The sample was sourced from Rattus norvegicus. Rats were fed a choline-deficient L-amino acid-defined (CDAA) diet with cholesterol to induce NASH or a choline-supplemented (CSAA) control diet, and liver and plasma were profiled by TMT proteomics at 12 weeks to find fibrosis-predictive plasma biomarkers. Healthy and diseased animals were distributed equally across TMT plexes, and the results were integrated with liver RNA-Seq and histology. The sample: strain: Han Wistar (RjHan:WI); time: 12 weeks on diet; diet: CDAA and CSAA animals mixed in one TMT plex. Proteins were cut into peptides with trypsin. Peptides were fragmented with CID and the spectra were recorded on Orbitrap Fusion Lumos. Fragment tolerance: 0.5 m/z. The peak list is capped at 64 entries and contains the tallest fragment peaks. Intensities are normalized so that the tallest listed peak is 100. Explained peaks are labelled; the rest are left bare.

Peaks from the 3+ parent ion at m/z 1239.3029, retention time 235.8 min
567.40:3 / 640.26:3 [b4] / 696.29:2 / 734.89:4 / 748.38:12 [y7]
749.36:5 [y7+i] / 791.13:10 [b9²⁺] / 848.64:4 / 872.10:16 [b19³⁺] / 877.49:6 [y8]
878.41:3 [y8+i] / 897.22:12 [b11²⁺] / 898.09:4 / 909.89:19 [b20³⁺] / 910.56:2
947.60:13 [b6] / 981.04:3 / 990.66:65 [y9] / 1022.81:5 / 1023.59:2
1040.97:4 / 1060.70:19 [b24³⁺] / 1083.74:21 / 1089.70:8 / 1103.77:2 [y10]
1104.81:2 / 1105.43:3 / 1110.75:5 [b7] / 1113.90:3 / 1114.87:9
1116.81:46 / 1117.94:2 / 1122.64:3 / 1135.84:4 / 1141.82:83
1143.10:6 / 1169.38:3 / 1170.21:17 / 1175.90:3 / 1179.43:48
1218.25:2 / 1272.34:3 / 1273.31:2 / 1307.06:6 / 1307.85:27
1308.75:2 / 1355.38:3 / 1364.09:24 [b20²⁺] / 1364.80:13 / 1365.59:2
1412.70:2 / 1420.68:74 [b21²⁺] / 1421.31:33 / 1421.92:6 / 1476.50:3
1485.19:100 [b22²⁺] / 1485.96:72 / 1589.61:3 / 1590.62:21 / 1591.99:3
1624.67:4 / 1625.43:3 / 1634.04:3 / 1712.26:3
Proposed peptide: [TMT6plex]-HSADFC[Carbamidomethyl]YK[TMT6plex]LPDSVTFEEGALIEPLSVGIY (probable, 90%)
Mods: a TMT 6/10/11-plex tag on the N-terminus, carbamidomethylation on C6 and a TMT 6/10/11-plex tag on K8
Elemental formula: C165[13C]8H261N35[15N]2O51S
Calculated mass: 3714.8897 Da
Precursor error: -0.8 ppm
Cleavages seen: 10 of 28
From protein: Sorbitol dehydrogenase (Sord, P27867)
Location: 135-163
Taxon: Rattus norvegicus
Cleavage: one end was not made by the enzyme
Residues whose order the peaks leave open: H1-D4, F5-C6, K8-L9, P10-D11, S12-A19, P23-L24, S25-Y29